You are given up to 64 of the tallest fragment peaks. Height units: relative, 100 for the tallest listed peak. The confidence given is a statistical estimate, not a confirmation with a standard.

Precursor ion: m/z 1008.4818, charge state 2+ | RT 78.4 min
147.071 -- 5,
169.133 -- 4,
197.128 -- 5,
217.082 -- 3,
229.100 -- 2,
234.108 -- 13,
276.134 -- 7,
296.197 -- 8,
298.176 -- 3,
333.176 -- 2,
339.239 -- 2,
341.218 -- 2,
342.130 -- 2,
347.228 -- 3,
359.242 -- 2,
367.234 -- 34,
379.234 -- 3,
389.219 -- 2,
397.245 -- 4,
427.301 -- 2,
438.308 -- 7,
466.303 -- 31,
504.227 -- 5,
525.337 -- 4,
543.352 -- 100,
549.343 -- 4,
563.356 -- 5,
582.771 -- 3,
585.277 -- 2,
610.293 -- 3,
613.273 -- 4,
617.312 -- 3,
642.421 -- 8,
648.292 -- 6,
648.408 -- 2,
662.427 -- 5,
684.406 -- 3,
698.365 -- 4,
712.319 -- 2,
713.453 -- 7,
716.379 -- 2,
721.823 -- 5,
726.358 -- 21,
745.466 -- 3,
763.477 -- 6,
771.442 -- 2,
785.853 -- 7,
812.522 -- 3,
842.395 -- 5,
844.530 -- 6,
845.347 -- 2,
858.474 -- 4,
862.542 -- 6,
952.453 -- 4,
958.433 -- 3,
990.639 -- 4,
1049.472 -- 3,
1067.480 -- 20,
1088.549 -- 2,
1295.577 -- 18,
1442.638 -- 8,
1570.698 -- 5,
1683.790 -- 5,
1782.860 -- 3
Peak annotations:
  234.108 y2 +SQ
  333.176 y3 +V
  613.273 b5
  726.358 b6 +L
  952.453 b8 +PE
  1067.480 b9 +D
  582.771 b10^2 +P
  1295.577 b11 +M
  648.292 b11^2
  1442.638 b12 +F
  721.823 b12^2
  1570.698 b13 +Q
  785.853 b13^2
  1683.790 b14 +L
  842.395 b14^2
  1782.860 b15 +V
  217.082 y2-NH3
  1049.472 b9-H2O
  585.277 a5
  698.365 a6
  341.218 internal-QLV
  342.130 internal-PED
  389.219 internal-FQL
  504.227 internal-PMFQ
  617.312 internal-PMFQL
  716.379 internal-PMFQLV
Matches: {"FAQEHLPEDPMFQLVSQ": 0.98}
Chemical formula: C91H134N22O28S | Theoretical neutral mass: 2014.9459 Da | Precursor mass error: +1.6 ppm | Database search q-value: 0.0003 | Protein: Citrate synthase (SMACR_02401, A0A8S8ZFM5) | Location: 368-384 | Precursor neutral mass: 2014.949 Da | Termini: one end was not made by the enzyme | Order not fixed by the main ion series: F1-H5, P7-E8, S16-Q17

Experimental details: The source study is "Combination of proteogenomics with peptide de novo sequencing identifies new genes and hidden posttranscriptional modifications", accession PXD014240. This one is from Sordaria macrospora. Protein digestion was performed with trypsin.